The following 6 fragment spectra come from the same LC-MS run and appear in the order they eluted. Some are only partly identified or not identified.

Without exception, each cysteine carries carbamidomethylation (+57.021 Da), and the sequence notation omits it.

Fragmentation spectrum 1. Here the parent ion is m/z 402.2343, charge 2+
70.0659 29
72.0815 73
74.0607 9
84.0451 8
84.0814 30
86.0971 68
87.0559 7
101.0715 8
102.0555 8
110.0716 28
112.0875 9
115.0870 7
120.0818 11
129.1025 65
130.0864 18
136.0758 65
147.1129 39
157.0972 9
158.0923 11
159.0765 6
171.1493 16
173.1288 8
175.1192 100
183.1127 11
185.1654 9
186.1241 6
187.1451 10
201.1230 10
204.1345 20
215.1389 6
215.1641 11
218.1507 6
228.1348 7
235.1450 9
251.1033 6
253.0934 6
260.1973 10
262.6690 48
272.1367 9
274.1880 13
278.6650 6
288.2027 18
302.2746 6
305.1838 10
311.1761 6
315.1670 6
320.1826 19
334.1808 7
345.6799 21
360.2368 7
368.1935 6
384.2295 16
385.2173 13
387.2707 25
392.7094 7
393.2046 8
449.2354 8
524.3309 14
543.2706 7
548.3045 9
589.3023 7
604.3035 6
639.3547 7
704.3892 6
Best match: unknown
Precursor neutral mass: 802.454 Da

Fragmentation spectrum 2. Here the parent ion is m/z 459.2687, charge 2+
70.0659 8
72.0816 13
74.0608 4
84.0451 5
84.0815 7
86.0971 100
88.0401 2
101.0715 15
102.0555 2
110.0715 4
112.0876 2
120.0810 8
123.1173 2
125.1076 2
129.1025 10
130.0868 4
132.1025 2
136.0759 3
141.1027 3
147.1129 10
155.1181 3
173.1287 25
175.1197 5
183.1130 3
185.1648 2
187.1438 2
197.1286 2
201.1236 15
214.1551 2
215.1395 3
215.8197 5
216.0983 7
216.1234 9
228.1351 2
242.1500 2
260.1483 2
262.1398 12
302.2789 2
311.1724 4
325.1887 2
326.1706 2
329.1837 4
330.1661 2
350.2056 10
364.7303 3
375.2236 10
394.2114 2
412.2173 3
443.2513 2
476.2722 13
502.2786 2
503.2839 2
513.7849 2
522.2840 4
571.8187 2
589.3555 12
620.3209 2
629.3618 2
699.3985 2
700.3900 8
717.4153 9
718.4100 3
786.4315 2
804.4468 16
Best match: TNLIESIK, probability 50%
Precursor neutral mass: 916.523 Da
Labelled peaks: 86.0971 -> imm(L/I), 476.2722 -> y4, 589.3555 -> y5, 129.1025 -> y1-H2O, 147.1129 -> y1, 84.0815 -> imm(K-NH3), 216.0983 -> b2, 84.0451 -> imm(E-H2O), 130.0868 -> y1-NH3, 329.1837 -> b3, 311.1724 -> b3-H2O, 74.0608 -> a1, 330.1661 -> int. IES, 443.2513 -> int. LIES, 102.0555 -> imm(E)

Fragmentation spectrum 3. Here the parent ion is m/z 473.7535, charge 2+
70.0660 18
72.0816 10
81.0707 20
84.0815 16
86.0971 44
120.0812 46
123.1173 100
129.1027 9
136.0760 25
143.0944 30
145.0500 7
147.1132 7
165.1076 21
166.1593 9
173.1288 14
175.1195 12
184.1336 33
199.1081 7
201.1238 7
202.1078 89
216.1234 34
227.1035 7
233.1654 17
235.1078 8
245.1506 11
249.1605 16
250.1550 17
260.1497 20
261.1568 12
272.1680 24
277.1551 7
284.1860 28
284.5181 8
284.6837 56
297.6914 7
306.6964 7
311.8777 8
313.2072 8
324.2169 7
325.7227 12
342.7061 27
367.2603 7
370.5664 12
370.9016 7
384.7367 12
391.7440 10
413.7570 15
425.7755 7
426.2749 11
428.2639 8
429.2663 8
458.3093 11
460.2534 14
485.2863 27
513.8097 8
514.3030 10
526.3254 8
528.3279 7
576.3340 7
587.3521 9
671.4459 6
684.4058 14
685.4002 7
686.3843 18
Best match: FDPEVLAR, probability 70%
Precursor neutral mass: 945.492 Da
Labelled peaks: 120.0812 -> imm(F), 86.0971 -> imm(L/I), 342.7061 -> y6²⁺, 70.0660 -> imm(P), 684.4058 -> y6, 175.1195 -> y1, 458.3093 -> y4, 72.0816 -> imm(V), 587.3521 -> y5, 235.1078 -> a2

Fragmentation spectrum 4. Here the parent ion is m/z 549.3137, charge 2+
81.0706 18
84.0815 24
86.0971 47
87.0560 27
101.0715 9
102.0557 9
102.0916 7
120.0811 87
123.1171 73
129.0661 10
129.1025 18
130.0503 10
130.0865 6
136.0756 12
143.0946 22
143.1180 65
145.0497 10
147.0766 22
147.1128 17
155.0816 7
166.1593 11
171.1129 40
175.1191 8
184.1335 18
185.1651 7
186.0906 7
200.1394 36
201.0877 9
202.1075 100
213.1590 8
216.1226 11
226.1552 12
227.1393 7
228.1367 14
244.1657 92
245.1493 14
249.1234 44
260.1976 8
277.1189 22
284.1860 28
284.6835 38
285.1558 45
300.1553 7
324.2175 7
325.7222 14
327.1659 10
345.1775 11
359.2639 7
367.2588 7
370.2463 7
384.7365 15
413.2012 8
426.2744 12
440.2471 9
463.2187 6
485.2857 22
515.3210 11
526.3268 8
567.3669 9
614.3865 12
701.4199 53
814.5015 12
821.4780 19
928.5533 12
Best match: no peptide assigned
Precursor neutral mass: 1096.613 Da
A peptide near this m/z would explain some peaks: GLNISVTGIPK (2+), giving 147.1128 -> y1, 171.1129 -> b2, 244.1657 -> y2, 285.1558 -> b3, 515.3210 -> y5, 614.3865 -> y6, 701.4199 -> y7, 814.5015 -> y8

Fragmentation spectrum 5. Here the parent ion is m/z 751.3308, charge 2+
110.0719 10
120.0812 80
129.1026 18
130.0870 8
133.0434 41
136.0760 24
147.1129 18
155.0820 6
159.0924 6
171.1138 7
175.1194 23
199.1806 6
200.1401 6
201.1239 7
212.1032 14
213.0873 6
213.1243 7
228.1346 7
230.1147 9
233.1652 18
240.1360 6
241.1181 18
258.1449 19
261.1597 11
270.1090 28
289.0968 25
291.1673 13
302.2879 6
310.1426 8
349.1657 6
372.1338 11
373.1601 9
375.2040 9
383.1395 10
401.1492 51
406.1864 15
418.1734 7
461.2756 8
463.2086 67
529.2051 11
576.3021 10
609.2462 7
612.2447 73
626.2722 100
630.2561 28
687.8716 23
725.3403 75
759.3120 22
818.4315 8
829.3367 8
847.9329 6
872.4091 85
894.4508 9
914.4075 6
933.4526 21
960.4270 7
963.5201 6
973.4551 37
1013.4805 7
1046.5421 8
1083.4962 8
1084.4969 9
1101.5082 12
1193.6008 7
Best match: no reliable match
Precursor neutral mass: 1500.647 Da
A peptide near this m/z would explain some peaks: VADEM[Oxidation]SPTLVFIDEIDAVGSK (3+), giving 147.1129 -> y1, 171.1138 -> b2, 291.1673 -> y3, 576.3021 -> y6, 933.4526 -> y9, 1046.5421 -> y10, 1193.6008 -> y11

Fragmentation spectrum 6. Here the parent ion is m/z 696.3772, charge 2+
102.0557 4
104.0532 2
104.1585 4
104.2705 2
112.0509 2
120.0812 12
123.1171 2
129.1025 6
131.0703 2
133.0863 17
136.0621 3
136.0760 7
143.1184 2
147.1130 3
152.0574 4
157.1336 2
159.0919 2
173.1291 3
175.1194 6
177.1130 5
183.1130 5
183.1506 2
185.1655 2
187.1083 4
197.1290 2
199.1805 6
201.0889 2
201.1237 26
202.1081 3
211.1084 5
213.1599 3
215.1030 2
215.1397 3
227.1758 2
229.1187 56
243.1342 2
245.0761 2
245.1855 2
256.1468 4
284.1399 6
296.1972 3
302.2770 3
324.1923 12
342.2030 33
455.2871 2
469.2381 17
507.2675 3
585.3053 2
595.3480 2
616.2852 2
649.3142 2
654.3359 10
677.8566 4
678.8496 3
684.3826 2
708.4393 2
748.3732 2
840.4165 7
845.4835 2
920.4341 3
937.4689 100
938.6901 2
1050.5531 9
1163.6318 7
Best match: EVLLPWFNAFR, probability 98%
Elemental formula: C69H98N16O15; Precursor error: +0.1 ppm; Precursor neutral mass: 1390.740 Da; Residues whose order the peaks leave open: E1-V2, N8-F10
Labelled peaks: 937.4689 -> y7, 229.1187 -> b2, 342.2030 -> b3, 201.1237 -> a2, 469.2381 -> y7²⁺, 120.0812 -> imm(F), 324.1923 -> b3-H2O, 654.3359 -> y5, 1050.5531 -> y8, 1163.6318 -> y9, 840.4165 -> y6, 175.1194 -> y1, 284.1399 -> int. PW, 199.1805 -> int. LL-CO, 211.1084 -> b2-H2O, 102.0557 -> a1, 256.1468 -> int. PW-CO, 213.1599 -> int. VL, 920.4341 -> y7-NH3, 507.2675 -> y4, 227.1758 -> int. LL, 455.2871 -> b4, 185.1655 -> int. VL-CO, 159.0919 -> imm(W), 616.2852 -> int. PWFNA

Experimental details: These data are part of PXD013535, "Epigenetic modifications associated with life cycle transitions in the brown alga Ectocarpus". In terms of species, the sample is from Ectocarpus siliculosus. Sample conditions: strain: Ec32; material: histones from isolated nuclei; extract: acid-extracted histones, SDS-PAGE gel band, protease digest. The digesting enzyme was trypsin. MS2 spectra: HCD, acquired on Q Exactive HF-X.